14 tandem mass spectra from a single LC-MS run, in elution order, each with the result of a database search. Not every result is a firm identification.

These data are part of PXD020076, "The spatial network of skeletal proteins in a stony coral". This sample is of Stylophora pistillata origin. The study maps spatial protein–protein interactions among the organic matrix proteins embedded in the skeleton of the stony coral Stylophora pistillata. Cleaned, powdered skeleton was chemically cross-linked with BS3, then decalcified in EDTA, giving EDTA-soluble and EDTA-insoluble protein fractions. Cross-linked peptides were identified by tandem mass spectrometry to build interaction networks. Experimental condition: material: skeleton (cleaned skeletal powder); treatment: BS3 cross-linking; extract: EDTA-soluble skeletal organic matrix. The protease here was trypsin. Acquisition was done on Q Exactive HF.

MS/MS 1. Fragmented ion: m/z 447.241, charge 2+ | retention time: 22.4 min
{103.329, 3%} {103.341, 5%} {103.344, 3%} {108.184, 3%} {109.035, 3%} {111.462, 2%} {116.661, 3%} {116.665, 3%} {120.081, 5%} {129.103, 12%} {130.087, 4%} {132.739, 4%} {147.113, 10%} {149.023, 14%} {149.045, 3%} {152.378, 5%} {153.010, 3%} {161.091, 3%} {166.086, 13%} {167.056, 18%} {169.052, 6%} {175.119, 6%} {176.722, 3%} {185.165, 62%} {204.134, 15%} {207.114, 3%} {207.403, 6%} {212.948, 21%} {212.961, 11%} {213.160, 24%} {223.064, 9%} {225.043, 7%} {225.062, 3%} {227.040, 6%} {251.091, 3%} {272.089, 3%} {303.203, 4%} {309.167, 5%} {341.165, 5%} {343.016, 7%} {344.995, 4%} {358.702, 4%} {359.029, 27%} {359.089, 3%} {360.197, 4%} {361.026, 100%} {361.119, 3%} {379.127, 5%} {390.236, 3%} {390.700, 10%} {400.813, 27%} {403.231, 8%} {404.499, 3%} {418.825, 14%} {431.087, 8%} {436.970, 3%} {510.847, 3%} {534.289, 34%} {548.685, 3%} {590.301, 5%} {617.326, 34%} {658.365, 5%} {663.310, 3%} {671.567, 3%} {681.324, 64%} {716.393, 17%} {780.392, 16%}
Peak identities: 129.10 y1-H2O+; 130.09 y1-NH3+; 147.11 y1+; 185.17 a2+; 204.13 y2+; 213.16 b2+; 303.20 y3+; 309.17 y7-CH4SO++; 341.17 y7++; 358.70 y8-CH4SO++; 360.20 b3+; 379.13 M[+15.9949]SGS internal; 390.24 y4+; 390.70 y8++; 534.29 y6+; 617.33 y7-CH4SO+; 663.31 y7-H2O+; 681.32 y7+; 716.39 y8-CH4SO+; 780.39 y8+
What it could be:
  IVM[+15.9949]SGSVGK - firm, 99%
Chemical formula: C37H68N10O13S; Theoretical neutral mass: 892.4688 Da; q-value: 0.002; Order taken from the database: S4-G5

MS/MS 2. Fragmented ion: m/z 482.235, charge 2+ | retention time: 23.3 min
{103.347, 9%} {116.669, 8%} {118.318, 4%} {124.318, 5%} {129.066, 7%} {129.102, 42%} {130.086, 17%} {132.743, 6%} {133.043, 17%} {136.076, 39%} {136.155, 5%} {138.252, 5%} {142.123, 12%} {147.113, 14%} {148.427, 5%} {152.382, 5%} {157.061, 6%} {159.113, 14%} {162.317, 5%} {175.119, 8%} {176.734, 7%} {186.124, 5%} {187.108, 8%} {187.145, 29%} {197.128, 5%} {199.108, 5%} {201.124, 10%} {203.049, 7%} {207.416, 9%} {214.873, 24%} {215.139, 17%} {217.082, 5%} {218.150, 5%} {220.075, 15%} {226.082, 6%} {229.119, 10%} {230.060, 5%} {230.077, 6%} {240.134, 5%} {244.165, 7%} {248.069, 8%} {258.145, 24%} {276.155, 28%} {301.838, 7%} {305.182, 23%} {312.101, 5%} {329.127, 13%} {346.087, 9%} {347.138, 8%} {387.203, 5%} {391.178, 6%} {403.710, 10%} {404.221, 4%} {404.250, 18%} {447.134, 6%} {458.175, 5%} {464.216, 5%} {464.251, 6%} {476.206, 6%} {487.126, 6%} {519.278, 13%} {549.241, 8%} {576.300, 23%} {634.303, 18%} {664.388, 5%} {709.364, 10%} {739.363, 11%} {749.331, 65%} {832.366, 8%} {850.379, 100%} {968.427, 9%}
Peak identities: 129.10 y1-H2O+; 130.09 y1-NH3+; 147.11 y1+; 187.15 a2+; 197.13 b2-H2O+; 201.12 y2-NH3+; 215.14 b2+; 218.15 y2+; 240.13 VSA-H2O internal; 258.15 VSA internal; 305.18 y3+; 346.09 DDD internal; 404.25 y4+; 447.13 TDDD internal; 519.28 y5+; 634.30 y6+; 749.33 y7+; 832.37 y8-H2O+; 850.38 y8+
What it could be:
  ITDDDVSAK - firm, 99%
Chemical formula: C39H66N10O18; Theoretical neutral mass: 962.4557 Da; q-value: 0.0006; Order taken from the database: none

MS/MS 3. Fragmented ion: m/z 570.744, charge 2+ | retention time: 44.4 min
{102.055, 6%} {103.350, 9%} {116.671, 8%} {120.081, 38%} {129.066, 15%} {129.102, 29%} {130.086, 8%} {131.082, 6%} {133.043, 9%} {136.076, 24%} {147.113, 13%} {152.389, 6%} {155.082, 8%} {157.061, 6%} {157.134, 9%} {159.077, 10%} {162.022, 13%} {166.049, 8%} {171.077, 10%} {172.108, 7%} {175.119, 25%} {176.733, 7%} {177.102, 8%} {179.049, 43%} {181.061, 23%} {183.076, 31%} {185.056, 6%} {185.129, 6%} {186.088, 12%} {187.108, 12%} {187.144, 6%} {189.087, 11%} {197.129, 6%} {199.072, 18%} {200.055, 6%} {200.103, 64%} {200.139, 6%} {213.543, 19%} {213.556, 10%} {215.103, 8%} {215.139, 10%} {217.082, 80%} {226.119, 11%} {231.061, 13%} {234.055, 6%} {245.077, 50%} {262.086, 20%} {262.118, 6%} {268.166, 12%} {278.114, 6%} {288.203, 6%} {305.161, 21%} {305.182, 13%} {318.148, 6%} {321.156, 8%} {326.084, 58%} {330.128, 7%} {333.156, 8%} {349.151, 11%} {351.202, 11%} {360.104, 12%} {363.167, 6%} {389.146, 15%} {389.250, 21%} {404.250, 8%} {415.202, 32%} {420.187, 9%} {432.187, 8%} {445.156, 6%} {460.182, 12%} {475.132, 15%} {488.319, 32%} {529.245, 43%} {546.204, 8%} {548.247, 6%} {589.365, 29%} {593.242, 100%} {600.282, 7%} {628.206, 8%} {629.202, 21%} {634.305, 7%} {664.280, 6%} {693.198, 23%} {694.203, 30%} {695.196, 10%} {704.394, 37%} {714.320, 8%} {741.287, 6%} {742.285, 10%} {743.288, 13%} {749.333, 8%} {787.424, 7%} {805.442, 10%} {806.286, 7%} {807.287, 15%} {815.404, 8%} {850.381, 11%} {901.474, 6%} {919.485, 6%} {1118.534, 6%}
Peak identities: 133.04 imm. C(cam); 136.08 imm. Y; 172.11 a2+; 179.05 y1+; 183.08 b2-NH3+; 186.09 GGA internal; 200.10 b2+; 226.12 GAP internal; 262.09 y2-CH4SO+; 268.17 PGL internal; 278.11 YGG internal; 318.15 GLM[+15.9949] internal; 326.08 y2+; 349.15 QYG internal; 363.17 b3+; 415.20 PGLM[+15.9949] internal; 420.19 b4+; 460.18 b5-NH3+; 529.25 y5-CH4SO+; 548.25 b6+; 593.24 y5+; 600.28 y6-CH4SO+; 664.28 y6+; 714.32 y8-CH4SO+; 815.40 b9+
What it could be:
  AQYGGAPGLM[+15.9949]C[+57.0215] - firm, 99%
Chemical formula: C47H73N13O16S2; Theoretical neutral mass: 1139.4740 Da; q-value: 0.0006; Order taken from the database: A1-Q2, P7-L9

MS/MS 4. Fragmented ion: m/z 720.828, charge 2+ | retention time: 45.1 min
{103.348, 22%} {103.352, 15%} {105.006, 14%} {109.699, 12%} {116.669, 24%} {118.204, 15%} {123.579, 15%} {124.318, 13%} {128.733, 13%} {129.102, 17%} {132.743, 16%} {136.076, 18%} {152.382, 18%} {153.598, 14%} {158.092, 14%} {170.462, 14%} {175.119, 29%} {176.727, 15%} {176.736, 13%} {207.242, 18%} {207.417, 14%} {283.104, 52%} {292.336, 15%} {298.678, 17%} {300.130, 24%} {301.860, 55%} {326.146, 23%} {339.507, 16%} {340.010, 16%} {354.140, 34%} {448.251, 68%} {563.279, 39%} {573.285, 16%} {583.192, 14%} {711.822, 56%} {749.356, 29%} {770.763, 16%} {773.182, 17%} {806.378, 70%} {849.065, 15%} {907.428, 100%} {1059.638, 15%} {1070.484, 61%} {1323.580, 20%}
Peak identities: 136.08 imm. Y; 158.09 a2+; 175.12 y1+; 283.10 b3-NH3+; 300.13 b3+; 354.14 b4-NH3+; 448.25 y4+; 563.28 y5+; 711.82 precursor-H2O++; 749.36 y6+; 806.38 y7+; 907.43 y8+; 1070.48 y9+
What it could be:
  QGNAYTGWN[+0.9840]SVSR - firm, 99%
Chemical formula: C61H89N19O22; Theoretical neutral mass: 1439.6430 Da; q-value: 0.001; Order taken from the database: Q1-N3, S10-S12

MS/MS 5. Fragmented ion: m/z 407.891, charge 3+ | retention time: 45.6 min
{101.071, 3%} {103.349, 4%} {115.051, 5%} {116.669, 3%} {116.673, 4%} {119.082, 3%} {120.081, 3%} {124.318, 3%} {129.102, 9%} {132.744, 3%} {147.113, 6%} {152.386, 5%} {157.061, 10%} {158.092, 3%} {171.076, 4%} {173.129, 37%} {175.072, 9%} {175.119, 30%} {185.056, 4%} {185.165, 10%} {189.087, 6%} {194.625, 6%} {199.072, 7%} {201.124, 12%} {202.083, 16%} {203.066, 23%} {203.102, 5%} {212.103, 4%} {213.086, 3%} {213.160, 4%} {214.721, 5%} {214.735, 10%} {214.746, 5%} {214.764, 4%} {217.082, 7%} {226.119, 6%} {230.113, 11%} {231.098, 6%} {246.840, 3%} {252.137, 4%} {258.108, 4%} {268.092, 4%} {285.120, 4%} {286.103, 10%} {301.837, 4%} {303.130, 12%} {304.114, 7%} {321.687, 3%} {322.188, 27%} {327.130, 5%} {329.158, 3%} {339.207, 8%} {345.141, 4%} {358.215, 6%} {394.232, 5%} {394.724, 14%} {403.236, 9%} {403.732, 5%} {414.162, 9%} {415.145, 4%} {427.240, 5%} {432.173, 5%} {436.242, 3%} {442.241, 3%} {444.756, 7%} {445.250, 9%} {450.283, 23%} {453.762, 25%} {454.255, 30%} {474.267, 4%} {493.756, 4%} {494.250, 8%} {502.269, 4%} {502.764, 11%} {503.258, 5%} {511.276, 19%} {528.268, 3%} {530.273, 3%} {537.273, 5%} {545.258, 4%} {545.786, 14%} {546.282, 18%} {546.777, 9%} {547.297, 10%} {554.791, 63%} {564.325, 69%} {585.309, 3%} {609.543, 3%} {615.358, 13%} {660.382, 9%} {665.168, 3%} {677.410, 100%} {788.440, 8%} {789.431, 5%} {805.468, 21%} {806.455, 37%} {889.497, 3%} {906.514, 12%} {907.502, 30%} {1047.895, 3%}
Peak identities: 120.08 imm. F; 158.09 y1-NH3+; 173.13 a2+; 175.12 y1+; 201.12 b2+; 202.08 SN internal; 203.10 TQ[+0.9840]-CO internal; 213.09 TQ[+0.9840]-H2O internal; 231.10 TQ[+0.9840] internal; 285.12 SNT-H2O internal; 303.13 SNT internal; 322.19 y2+; 327.13 NTQ[+0.9840]-H2O internal; 339.21 y5++; 345.14 NTQ[+0.9840] internal; 403.73 y6++; 432.17 SNTQ[+0.9840] internal; 445.25 y7-H2O++; 450.28 y3+; 454.26 y7++; 502.27 y8-H2O++; 502.76 y8-NH3++; 511.28 y8++; 545.26 b5+; 545.79 y9-H2O++; 546.28 y9-NH3++; 547.30 y4-NH3+; 554.79 y9++; 564.33 y4+; 660.38 y5-NH3+; 677.41 y5+; 789.43 y6-NH3+; 806.46 y6+; 889.50 y7-H2O+; 907.50 y7+
What it could be:
  ISNTQ[+0.9840]LNKFR - tentative, 55%
  ISN[+0.9840]TQLNKFR - tentative, 45%
The peaks do not settle the modification site.

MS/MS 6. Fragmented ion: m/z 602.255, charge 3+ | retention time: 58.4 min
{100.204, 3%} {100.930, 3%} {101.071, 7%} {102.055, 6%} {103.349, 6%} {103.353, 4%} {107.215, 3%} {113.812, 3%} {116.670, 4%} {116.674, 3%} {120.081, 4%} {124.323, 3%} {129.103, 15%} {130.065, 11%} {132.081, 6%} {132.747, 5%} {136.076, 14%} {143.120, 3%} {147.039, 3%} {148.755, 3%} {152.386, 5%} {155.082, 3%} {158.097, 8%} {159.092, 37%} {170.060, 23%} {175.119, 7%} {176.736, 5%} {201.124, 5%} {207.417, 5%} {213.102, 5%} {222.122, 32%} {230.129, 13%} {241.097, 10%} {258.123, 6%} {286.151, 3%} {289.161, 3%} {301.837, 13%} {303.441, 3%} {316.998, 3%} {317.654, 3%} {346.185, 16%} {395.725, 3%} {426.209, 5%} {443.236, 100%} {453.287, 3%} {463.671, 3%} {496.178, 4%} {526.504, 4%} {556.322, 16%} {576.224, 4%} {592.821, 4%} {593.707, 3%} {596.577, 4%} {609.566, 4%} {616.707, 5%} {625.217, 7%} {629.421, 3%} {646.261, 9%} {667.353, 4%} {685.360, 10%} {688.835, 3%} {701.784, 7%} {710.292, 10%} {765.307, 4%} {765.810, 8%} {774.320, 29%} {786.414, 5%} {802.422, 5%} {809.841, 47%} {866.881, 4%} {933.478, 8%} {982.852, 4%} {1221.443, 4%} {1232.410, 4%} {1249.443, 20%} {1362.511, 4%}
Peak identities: no assignments
What it could be: no reliable match

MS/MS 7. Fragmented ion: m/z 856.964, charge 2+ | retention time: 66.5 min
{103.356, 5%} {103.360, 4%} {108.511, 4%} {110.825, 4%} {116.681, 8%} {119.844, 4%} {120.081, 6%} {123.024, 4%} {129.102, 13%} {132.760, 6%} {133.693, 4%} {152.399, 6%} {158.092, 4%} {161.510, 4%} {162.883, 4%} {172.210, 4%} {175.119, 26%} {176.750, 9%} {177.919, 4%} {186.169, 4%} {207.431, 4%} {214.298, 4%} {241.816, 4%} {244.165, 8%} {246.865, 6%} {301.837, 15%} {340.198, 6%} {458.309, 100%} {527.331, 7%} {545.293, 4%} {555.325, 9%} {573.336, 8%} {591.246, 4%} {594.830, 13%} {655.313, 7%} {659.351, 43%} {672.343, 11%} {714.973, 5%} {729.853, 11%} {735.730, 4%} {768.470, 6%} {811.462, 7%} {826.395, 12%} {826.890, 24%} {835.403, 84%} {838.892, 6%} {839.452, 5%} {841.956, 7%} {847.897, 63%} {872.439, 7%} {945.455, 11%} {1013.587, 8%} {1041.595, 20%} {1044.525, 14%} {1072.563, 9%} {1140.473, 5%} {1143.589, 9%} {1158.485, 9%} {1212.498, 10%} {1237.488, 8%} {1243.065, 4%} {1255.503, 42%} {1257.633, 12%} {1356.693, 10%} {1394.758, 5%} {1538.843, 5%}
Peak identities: 158.09 y1-NH3+; 175.12 y1+; 340.20 b3-NH3+; 655.31 y6-NH3+; 672.34 y6+; 768.47 b7+; 945.46 y8+; 1013.59 a9+; 1041.60 b9+; 1044.53 y9+; 1143.59 y10+; 1257.63 y11+; 1356.69 y12+; 1394.76 b12+
What it could be:
  SLRVNVVC[+57.0215]LPQQGSR - fair, 75%
  none of these - speculative, 25%

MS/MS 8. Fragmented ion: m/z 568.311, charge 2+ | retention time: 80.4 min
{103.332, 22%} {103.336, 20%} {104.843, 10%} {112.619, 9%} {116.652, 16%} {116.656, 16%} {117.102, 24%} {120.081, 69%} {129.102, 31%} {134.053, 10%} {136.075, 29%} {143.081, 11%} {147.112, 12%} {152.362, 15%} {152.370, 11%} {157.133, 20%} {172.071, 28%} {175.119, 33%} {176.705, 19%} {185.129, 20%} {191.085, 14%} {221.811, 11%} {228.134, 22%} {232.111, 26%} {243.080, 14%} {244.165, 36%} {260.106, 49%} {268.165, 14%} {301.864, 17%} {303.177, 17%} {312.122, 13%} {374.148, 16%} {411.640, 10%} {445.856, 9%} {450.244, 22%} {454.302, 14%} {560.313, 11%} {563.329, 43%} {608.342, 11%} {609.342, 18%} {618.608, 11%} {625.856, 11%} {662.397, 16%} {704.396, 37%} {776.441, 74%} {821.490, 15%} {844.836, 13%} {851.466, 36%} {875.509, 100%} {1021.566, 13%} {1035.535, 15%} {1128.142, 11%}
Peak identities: 120.08 imm. F; 175.12 y1+; 232.11 a2+; 260.11 b2+; 303.18 y2+; 374.15 C[+57.0215]VN internal; 450.24 y3+; 563.33 y4+; 662.40 y5+; 776.44 y6+; 875.51 y7+; 1035.54 y8+
What it could be:
  VC[+57.0215]VNVLFQR via the M+1 peak - firm, 99%
Chemical formula: C50H83N15O13S; Theoretical neutral mass: 1133.6015 Da; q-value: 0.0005; Order taken from the database: none

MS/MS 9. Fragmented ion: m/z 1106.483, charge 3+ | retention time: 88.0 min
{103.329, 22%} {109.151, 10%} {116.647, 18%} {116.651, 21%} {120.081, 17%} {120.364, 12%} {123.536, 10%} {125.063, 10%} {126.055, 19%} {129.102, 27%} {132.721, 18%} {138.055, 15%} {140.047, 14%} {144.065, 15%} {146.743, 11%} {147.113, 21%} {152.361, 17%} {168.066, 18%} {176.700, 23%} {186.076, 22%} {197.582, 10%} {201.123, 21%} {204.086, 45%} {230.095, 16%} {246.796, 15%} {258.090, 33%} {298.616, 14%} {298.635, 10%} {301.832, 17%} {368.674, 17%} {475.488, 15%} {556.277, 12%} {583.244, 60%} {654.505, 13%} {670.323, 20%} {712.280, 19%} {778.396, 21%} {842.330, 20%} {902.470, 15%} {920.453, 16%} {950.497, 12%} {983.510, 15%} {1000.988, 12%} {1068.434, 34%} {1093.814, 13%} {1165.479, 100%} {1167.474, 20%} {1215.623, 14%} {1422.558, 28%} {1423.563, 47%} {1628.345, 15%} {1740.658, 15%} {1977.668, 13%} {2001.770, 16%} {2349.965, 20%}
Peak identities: 120.08 imm. F; 129.10 y1-H2O+; 147.11 y1+; 583.24 y10++; 842.33 y7+; 920.45 b9+; 1068.43 y9+; 1165.48 y10+; 1422.56 y12+; 1423.56 y12+ 13C
What it could be:
  GQSYKGDIAIDDLSLDDSPC[+57.0215]PPEGSC[+57.0215]DFEK via the M+2 peak - tentative, 60%
  none of these - tentative, 40%

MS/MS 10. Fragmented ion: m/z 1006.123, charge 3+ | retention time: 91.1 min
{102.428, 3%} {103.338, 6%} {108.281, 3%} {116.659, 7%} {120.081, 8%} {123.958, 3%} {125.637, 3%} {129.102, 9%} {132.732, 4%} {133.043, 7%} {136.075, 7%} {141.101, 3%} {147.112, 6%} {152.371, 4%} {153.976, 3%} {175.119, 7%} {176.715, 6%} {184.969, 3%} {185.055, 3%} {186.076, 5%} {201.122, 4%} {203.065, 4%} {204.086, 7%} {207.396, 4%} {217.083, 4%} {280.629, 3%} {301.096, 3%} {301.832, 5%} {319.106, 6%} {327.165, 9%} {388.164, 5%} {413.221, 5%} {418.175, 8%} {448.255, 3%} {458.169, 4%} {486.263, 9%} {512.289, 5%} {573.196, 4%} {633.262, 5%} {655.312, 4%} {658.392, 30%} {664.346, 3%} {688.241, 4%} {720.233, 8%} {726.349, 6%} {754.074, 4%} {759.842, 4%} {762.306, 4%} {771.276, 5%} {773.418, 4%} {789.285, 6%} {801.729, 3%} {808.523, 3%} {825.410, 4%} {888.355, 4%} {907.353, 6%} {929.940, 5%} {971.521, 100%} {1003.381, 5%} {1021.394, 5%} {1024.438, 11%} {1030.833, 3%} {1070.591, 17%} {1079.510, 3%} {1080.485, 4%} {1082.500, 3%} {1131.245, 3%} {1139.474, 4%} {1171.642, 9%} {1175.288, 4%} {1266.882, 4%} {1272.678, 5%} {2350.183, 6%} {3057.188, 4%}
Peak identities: 129.10 y1-H2O+; 133.04 imm. C(cam); 136.08 imm. Y; 147.11 y1+; 201.12 TV internal; 217.08 TD internal; 301.10 b3-H2O+; 319.11 b3+; 413.22 PLMA internal; 418.18 b4+; 448.26 y4+; 458.17 PAC[+57.0215]E internal; 486.26 y9++; 512.29 PLMAV internal; 655.31 PTDPLM internal; 658.39 y6+; 773.42 y7+; 971.52 y9+; 1070.59 y10+; 1171.64 y11+; 1272.68 y12+
What it could be:
  GTC[+57.0215]VQ[+0.9840]TEYVDPAC[+57.0215]EMTTVPTDPLMAVK via the M+2 peak - good, 85%
  none of these - speculative, 15%
Chemical formula: C127H204N30O46S4; Theoretical neutral mass: 3013.3429 Da; Order taken from the database: G1-C3, Q5-M15, P19-T20, P22-L23, M24-V26

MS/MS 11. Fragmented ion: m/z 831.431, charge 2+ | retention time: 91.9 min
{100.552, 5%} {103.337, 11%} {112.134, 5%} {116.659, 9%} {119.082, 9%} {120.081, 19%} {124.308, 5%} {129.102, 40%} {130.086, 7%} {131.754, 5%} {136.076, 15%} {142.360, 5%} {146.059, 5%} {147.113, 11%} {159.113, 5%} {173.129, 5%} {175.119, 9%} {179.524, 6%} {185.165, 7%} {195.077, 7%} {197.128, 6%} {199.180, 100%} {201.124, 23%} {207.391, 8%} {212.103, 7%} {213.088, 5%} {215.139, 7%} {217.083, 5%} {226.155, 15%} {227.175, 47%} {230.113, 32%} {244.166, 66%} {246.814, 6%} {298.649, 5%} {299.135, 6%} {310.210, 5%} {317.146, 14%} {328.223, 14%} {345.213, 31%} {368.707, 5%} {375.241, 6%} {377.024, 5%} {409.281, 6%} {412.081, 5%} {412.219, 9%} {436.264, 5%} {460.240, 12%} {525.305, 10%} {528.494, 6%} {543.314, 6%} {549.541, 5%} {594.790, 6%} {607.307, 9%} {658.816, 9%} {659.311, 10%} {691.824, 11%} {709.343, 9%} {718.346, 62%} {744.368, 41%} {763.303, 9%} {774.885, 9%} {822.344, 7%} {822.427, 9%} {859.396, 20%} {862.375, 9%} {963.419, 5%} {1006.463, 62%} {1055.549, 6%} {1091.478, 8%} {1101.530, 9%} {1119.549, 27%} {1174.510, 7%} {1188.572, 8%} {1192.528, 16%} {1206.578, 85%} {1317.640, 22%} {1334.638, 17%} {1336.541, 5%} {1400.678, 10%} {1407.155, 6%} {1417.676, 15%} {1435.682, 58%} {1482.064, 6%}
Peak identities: 120.08 imm. F; 129.10 y1-H2O+; 130.09 y1-NH3+; 147.11 y1+; 173.13 SL-CO internal; 197.13 IT-H2O internal; 199.18 a2+; 201.12 SL internal; 212.10 TQ-H2O internal; 215.14 IT internal; 217.08 DT internal; 226.16 y2-H2O+; 227.18 b2+; 230.11 TQ internal; 244.17 y2+; 299.14 TQS-H2O internal; 310.21 b3-H2O+; 317.15 TQS internal; 328.22 b3+; 345.21 y3+; 460.24 y4+; 525.31 b5-H2O+; 543.31 b5+; 594.79 y10-H2O++; 607.31 y5+; 658.82 y11-H2O++; 659.31 y11-NH3++; 709.34 y12-H2O++; 718.35 y12++; 744.37 y6+; 774.89 y13++; 822.43 precursor-H2O++; 859.40 y7+; 1006.46 y8+; 1055.55 b9+; 1101.53 y9-H2O+; 1119.55 y9+; 1188.57 y10-H2O+; 1206.58 y10+; 1317.64 b11+; 1334.64 y11+; 1400.68 b12-H2O+; 1417.68 y12-H2O+; 1435.68 y12+
What it could be:
  LITQSLFDHFDTPK - fair, 75%
  none of these - speculative, 25%

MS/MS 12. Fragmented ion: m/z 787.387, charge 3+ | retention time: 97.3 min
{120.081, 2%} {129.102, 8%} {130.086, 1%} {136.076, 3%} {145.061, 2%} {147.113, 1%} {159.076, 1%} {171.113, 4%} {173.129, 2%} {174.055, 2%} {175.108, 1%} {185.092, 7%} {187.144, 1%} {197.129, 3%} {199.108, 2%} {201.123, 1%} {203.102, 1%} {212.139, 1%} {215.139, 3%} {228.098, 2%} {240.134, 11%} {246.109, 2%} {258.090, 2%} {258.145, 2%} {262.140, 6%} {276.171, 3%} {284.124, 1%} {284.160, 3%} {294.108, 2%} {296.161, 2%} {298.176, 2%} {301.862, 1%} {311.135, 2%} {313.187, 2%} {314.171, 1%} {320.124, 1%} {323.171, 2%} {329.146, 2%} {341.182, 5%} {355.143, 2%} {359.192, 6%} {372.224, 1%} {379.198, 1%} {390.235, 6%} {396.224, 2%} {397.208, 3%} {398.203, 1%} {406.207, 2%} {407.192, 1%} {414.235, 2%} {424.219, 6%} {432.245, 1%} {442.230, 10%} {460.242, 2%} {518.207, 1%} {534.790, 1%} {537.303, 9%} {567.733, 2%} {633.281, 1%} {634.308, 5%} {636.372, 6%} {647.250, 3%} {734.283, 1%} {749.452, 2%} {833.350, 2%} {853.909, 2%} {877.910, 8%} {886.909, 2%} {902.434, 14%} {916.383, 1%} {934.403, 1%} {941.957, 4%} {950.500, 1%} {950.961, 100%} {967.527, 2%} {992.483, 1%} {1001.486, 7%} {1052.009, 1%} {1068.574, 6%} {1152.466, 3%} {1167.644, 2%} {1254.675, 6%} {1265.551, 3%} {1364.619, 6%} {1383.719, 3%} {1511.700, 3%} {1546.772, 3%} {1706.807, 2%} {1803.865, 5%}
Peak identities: 120.08 imm. F; 129.10 y1-H2O+; 130.09 y1-NH3+; 136.08 imm. Y; 145.06 b2+; 147.11 y1+; 171.11 TP-CO internal; 173.13 SL-CO internal; 175.11 TT-CO internal; 185.09 TT-H2O internal; 187.14 LT-CO internal; 197.13 LT-H2O internal; 199.11 TP internal; 201.12 SL internal; 203.10 TT internal; 215.14 LT internal; 240.13 b3-H2O+; 258.09 PC[+57.0215] internal; 258.15 b3+; 262.14 y2+; 276.17 FK internal; 296.16 TPP internal; 320.12 TW[+31.9898] internal; 341.18 b4-H2O+; 355.14 PPC[+57.0215] internal; 359.19 b4+; 372.22 y3-H2O+; 390.24 y3+; 397.21 TTPP internal; 432.25 a5+; 442.23 b5-H2O+; 460.24 b5+; 518.21 PPC[+57.0215]Y internal; 534.79 y8++; 537.30 y4+; 636.37 y5+; 647.25 PPC[+57.0215]YE internal; 734.28 PPC[+57.0215]YES internal; 749.45 y6+; 853.91 y13++; 902.43 y14++; 941.96 y15-H2O++; 950.50 y7-NH3+; 950.96 y15++; 967.53 y7+; 992.48 y16-H2O++; 1001.49 y16++; 1052.01 y17++; 1068.57 y8+; 1167.64 y9+; 1254.68 y10+; 1383.72 y11+; 1546.77 y12+; 1706.81 y13+; 1803.87 y14+
What it could be:
  GSLTTPPC[+57.0215]YESVTW[+31.9898]IVFKDK - good, 90%
Chemical formula: C107H162N24O34S; Theoretical neutral mass: 2359.1406 Da; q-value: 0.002; Order taken from the database: G1-S2

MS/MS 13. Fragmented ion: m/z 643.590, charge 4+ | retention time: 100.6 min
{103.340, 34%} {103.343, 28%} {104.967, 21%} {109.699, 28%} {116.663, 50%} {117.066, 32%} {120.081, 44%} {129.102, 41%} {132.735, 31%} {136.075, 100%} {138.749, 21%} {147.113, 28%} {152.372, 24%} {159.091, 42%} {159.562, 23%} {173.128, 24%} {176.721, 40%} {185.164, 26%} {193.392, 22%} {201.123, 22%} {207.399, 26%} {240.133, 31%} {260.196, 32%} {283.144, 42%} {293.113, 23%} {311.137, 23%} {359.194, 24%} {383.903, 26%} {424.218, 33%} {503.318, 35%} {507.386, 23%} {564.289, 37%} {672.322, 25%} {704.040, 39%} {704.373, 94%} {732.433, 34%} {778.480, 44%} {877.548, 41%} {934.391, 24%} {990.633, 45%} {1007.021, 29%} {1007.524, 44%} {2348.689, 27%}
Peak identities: 117.07 a2+; 120.08 imm. F; 129.10 y1-H2O+; 136.08 imm. Y; 147.11 y1+; 159.09 imm. W; 173.13 SL-CO internal; 201.12 SL internal; 240.13 b3-H2O+; 260.20 y2+; 293.11 YE internal; 359.19 b4+; 503.32 y4+; 704.04 y17+++; 704.37 y17+++ 13C; 732.43 y12++; 778.48 y6+; 877.55 y7+; 990.63 y8+; 1007.02 y16++; 1007.52 y16++ 13C
What it could be:
  GSLTTPPC[+57.0215]YESVTWIVFKDKIK via the M+2 peak - good, 90%
Chemical formula: C119H185N27O34S; Theoretical neutral mass: 2568.3298 Da; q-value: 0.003; Order taken from the database: G1-T4, P7-E10, S11-W14, F17-K18, D19-K20

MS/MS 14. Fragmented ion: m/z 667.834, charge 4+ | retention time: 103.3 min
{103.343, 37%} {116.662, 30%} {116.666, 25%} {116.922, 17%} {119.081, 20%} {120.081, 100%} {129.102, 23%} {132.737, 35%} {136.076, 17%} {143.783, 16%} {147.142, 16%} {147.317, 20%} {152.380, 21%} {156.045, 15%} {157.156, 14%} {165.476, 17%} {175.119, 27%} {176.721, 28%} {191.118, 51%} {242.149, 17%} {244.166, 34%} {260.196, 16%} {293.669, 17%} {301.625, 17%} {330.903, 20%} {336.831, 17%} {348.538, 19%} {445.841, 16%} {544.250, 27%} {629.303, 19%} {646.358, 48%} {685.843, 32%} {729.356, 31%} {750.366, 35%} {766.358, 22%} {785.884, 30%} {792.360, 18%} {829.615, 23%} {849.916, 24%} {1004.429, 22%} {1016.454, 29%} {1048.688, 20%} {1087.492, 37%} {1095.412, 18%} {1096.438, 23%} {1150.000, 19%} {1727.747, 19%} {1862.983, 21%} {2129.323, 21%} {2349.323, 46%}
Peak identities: 120.08 imm. F; 175.12 y1+; 191.12 a2+; 242.15 AVA internal; 544.25 y9++; 629.30 y11++; 685.84 y12++; 729.36 b8+; 750.37 y13++; 785.88 y14++; 792.36 y6+; 849.92 y15++; 1016.45 y8+; 1087.49 y9+
What it could be:
  AFGPGADILQQAELAVASHS[+27.9949]DC[+57.0215]VKR - speculative, 20%
  AFGPGADILQQAELAVASHSDC[+57.0215]VK[+27.9949]R - speculative, 15%
  none of these - fair, 65%
The peaks do not settle the modification site.